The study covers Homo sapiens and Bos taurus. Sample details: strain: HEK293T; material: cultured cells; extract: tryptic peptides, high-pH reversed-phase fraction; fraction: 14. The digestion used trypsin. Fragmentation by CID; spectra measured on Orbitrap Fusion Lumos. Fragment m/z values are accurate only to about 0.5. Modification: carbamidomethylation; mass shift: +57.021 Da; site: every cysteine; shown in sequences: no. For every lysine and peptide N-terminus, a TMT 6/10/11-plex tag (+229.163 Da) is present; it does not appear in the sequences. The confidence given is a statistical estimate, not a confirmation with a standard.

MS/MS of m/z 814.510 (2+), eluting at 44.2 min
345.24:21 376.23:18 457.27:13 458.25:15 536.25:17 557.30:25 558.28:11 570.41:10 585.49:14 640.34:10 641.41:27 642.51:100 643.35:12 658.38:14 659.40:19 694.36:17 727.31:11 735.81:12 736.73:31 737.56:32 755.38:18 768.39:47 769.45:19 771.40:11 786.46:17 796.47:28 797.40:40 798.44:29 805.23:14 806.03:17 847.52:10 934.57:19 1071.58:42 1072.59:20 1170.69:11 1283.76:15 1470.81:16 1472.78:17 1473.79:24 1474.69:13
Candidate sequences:
  DLVHSNKK [99%]
Calculated monoisotopic mass: 1627.0026 Da; Bonds covered: 6 of 7; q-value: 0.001; Neutral mass: 1627.005 Da; Stretches of unproven order: N6-K7
Ions assigned: 376.23 [y1] | 847.52 [y3] | 934.57 [y4] | 1071.58 [y5] | 536.25 [y5++] | 1170.69 [y6] | 1283.76 [y7] | 642.51 [y7++] | 345.24 [b1] | 458.25 [b2] | 557.30 [b3] | 694.36 [b4] | 558.28 [b3 13C] | 1072.59 [y5 13C]